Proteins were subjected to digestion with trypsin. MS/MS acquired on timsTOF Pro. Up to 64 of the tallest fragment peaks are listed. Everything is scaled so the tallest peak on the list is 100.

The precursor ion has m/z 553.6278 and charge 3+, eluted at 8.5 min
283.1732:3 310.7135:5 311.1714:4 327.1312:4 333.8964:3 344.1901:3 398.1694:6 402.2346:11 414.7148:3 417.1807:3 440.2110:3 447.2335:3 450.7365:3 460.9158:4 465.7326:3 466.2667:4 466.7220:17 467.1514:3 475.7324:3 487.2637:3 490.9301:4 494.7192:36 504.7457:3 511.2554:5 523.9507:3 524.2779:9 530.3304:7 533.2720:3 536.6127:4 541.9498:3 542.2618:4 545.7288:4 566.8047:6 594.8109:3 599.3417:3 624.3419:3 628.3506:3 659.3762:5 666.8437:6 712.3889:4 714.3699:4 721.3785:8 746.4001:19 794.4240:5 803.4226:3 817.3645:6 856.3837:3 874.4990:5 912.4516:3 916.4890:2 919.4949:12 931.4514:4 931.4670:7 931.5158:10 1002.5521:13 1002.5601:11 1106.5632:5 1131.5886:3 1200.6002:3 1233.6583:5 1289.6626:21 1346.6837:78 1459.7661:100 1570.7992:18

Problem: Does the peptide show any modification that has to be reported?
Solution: Negative.

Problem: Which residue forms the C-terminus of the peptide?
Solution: It is lysine (K).

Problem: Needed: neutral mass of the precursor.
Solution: 1657.862 Da, where the mass equals 3 times (m/z − 1.00728).

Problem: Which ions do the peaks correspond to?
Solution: 344.1901 = int. AGKS, 402.2346 = y4, 466.2667 = y9^2+, 487.2637 = y15^3+, 511.2554 = b6-NH3, 530.3304 = y5, 659.3762 = y6, 721.3785 = y15-H2O^2+, 746.4001 = y7, 794.4240 = y16^2+, 874.4990 = y8, 931.5158 = y9, 1002.5601 = y10, 1131.5886 = y11, 1289.6626 = y13, 1346.6837 = y14, 1459.7661 = y15, 1570.7992 = y16-NH3

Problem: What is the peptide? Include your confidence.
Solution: AQLGGTEAGKSEKPGTK [secure, 99%]